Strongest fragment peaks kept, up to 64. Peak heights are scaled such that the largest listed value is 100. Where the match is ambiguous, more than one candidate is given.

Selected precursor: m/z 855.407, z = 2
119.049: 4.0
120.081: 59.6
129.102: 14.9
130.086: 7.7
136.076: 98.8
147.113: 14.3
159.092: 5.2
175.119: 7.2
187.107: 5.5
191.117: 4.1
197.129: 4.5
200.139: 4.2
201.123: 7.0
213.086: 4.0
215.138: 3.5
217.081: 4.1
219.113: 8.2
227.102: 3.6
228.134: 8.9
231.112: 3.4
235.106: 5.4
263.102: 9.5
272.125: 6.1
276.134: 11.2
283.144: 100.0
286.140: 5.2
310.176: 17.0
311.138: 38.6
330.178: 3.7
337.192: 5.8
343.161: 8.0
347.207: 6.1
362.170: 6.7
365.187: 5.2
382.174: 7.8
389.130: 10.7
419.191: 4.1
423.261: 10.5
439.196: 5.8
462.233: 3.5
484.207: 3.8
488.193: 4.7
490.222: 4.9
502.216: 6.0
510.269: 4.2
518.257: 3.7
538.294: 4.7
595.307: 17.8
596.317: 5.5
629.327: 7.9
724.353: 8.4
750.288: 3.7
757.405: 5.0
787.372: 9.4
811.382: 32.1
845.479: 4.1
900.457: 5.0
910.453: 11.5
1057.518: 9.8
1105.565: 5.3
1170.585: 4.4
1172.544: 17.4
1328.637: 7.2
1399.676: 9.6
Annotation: 120.081 = F immonium; 129.102 = y(1)-H2O; 130.086 = y(1)-NH3; 136.076 = Y immonium; 147.113 = y(1); 187.107 = int. VS; 191.117 = int. FA-CO; 217.081 = int. SE; 219.113 = int. FA; 228.134 = int. AGV; 235.106 = int. DF-CO; 263.102 = int. DF; 272.125 = int. GVD; 276.134 = int. FAG; 283.144 = a(2); 286.140 = int. GDL; 310.176 = y(2); 311.138 = b(2); 343.161 = int. AGVD; 362.170 = int. VDF; 382.174 = b(3); 389.130 = int. SEGD; 419.191 = int. GVDF; 423.261 = y(3); 439.196 = b(4); 538.294 = y(4); 595.307 = y(5); 724.353 = y(6); 811.382 = y(7); 910.453 = y(8); 1057.518 = y(9); 1328.637 = y(12); 1399.676 = y(13)
Proposed peptides:
- YFAGVDFVSEGDLYK | 99%
Mods: none
Chemical formula: C81H112N16O25
Calculated mass: 1708.7985 Da
Intensity explained: 78%
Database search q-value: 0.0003
Residues whose order the peaks leave open: Y1-F2, V5-D6

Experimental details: Digested with trypsin. For these measurements the instrument was Q Exactive HF.